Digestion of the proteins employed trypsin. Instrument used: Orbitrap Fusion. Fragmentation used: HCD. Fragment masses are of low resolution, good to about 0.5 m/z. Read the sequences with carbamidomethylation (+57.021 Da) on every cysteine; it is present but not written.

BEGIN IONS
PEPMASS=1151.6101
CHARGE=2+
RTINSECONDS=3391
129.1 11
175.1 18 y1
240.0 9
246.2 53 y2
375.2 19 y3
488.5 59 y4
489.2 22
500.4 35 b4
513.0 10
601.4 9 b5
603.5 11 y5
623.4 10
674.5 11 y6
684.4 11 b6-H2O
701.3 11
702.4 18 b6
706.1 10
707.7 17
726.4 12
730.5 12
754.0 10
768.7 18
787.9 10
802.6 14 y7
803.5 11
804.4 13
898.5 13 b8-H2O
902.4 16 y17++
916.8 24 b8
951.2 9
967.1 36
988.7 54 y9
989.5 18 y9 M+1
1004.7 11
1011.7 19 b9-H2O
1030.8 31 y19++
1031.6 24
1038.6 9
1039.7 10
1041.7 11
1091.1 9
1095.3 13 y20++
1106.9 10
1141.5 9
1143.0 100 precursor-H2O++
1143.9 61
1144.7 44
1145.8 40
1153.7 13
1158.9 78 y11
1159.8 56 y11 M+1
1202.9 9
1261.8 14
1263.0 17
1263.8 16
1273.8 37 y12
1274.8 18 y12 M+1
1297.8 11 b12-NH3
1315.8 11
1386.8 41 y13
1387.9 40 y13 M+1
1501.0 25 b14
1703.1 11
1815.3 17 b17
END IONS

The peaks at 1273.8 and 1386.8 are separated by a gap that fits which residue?
A difference of 113.0 is observed; it matches leucine or isoleucine (L/I), residue mass 113.1.

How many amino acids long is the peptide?
Residue count: 21.

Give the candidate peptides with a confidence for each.
IEKETTTIIDGLGEKADIEAR
Confidence in the match: high

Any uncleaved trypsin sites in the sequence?
Number missed: 2, directly after K3 and K15.

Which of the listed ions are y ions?
y1, y2, y3, y4, y5, y6, y7, y9, y11, y12, y13, y17, y19 and y20.